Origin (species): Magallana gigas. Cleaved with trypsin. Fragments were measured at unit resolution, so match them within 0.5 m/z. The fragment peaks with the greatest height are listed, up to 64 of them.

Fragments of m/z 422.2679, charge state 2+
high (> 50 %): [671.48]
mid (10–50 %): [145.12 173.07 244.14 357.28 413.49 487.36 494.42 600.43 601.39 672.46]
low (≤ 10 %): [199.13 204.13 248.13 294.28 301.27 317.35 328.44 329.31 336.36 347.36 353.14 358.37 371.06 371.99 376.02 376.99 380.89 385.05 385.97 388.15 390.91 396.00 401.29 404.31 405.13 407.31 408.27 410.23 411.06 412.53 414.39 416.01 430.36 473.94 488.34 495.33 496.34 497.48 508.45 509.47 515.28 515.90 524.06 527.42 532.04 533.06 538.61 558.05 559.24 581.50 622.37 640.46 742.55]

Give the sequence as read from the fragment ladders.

The precursor has m/z 422.2679 and charge 2+, which gives a neutral mass of 842.521 Da.

y-ion series, C-terminus onward, starting at 19.018 (water plus a proton):
y2 204.13: +185.11 = perhaps A + N, or G + K/Q (order unknown)
y3 317.35: +113.22 = L/I
y4 430.36: +113.01 = L/I
y5 487.36: +57.00 = G
y6 600.43: +113.07 = L/I
y7 671.48: +71.05 = A
y8 742.55: +71.07 = A
MH+ minus the last y ion: 100.98 = T

In the b series, reading runs from the N-terminus and begins at a proton (1.007):
b2 173.07: +172.06 = perhaps A + T, or D + G (order unknown)
b3 244.14: +71.07 = A
b4 357.28: +113.14 = L/I
b6 527.42: +170.14 = perhaps A + V, or G + L/I (order unknown)
b7 640.46: +113.04 = L/I
Delta (MH+ - H2O - last b): 185.06 = perhaps A + N, or G + K/Q (order unknown)

Putting the steps together: TAALGLL{185.11}. This is not a full sequence. I and L are not distinguished.

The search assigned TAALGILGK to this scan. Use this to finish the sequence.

185.11 = GK (calculated 185.116)
Its calculated mass is 842.523 Da, and the precursor gives 842.521.

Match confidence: high, 99%
Peak identities: 671.48 is y7 | 487.36 is y5 | 672.46 is y7 isotope | 173.07 is b2 | 413.49 is parent-H2O^2 | 600.43 is y6 | 244.14 is b3 | 357.28 is b4 | 145.12 is a2 | 488.34 is y5 isotope | 640.46 is b7 | 527.42 is b6 | 204.13 is y2 | 317.35 is y3 | 430.36 is y4 | 358.37 is b4 isotope | 742.55 is y8